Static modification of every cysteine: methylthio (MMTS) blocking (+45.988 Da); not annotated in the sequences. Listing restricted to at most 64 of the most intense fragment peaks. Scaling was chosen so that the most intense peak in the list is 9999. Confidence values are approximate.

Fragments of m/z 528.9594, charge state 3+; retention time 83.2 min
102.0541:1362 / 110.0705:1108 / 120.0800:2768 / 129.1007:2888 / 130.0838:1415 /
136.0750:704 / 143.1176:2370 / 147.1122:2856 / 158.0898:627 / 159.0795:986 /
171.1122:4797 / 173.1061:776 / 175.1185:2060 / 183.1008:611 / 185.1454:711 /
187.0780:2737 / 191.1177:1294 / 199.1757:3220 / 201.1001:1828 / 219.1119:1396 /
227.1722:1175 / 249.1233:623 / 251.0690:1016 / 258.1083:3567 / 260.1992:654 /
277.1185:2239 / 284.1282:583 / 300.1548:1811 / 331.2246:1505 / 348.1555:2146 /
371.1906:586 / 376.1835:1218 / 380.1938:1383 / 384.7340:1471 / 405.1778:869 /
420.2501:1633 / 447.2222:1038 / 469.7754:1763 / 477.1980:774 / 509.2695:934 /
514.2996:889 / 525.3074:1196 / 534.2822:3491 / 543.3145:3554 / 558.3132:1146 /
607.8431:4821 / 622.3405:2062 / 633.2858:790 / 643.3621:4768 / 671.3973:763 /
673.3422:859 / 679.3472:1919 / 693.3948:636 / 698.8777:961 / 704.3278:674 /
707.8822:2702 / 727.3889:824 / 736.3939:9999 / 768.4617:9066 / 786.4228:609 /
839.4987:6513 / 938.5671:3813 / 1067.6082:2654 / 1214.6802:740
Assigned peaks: y1 (147.1122) | y2 (260.1992) | y5 (543.3145) | y7 (768.4617) | y7++ (384.7340) | y8 (839.4987) | y8++ (420.2501) | y9 (938.5671) | y10 (1067.6082) | y11 (1214.6802) | y11++ (607.8431) | y12++ (643.3621) | y13++ (707.8822) | y14++ (736.3939) | b2 (171.1122) | b3 (300.1548) | b4 (371.1906) | y1-H2O (129.1007) | y1-NH3 (130.0838) | y5-H2O (525.3074) | y13-H2O++ (698.8777) | y14-H2O++ (727.3889) | a2 (143.1176) | internal AF-CO (191.1177) | internal AF (219.1119) | internal FE-CO (249.1233) | internal GEA (258.1083) | internal FE (277.1185) | internal EAF (348.1555) | internal FEV (376.1835) | internal GEAF (405.1778) | internal AFEV (447.2222) | internal EAFE (477.1980) | internal PKPDA (509.2695) | E immonium (102.0541) | F immonium (120.0800)
Candidate: LGEAFEVAPKPDALK
Certainty: 0.99
Mods: none
Molecular formula: C73H117N17O22
Calculated monoisotopic mass: 1583.8559 Da
Share of listed intensity explained: 72%
Protein match: Immunoglobulin I-set domain protein (HPBE_LOCUS6283, A0A3P8B708)
Protein's organism: Heligmosomoides polygyrus
Precursor neutral mass: 1583.856 Da
Order not fixed by the main ion series: P9-K10, P11-A13

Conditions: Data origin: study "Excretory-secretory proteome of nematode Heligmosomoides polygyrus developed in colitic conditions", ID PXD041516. Taxonomy: Heligmosomoides polygyrus bakeri. Recorded for this sample: material: excretory-secretory products; time: L4 stage (6 days post infection). Proteolysis was carried out with trypsin. The mass spectrometer used for acquisition was LTQ Orbitrap Elite.